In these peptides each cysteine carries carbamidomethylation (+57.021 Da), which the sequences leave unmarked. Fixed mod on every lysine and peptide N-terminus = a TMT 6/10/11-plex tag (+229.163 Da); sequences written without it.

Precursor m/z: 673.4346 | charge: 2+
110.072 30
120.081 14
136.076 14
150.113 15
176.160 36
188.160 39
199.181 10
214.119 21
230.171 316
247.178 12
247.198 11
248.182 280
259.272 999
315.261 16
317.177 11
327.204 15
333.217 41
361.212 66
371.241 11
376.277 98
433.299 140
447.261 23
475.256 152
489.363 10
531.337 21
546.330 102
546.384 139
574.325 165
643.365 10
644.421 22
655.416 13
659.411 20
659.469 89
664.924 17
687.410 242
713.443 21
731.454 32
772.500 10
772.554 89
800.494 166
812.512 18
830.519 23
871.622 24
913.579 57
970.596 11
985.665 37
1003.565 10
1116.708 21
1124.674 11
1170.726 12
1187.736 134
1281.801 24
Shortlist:
1. MNVLIIGK (prob. 99%)
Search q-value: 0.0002
Protein: Phosphoribosylamine--glycine ligase (purD, P12039)
Position in protein: 1-8
Species: Bacillus subtilis
Neutral mass: 1344.855 Da
Order not shown by the fragments: none
Peak assignments: 214.119 internal NV, 230.171 whole tag, 327.204 internal NVL, 333.217 a1, 361.212 b1, 376.277 y1, 433.299 y2, 447.261 a2, 475.256 b2, 546.330 a3, 546.384 y3, 574.325 b3, 659.411 a4, 659.469 y4, 664.924 prec-NH3^2+, 687.410 b4, 772.500 a5, 772.554 y5, 800.494 b5, 871.622 y6, 913.579 b6, 970.596 b7, 985.665 y7

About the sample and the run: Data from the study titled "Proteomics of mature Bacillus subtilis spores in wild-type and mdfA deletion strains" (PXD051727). Sample: Bacillus subtilis PY79. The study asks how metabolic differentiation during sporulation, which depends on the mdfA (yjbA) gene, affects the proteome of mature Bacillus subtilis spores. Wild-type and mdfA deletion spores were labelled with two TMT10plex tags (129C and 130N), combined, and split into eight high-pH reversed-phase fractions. Recorded for this sample: strain: PY79; material: mature spores; extract: high pH reversed-phase peptide fraction; fraction: 8. Proteins were proteolysed with trypsin. Instrument | Orbitrap Fusion.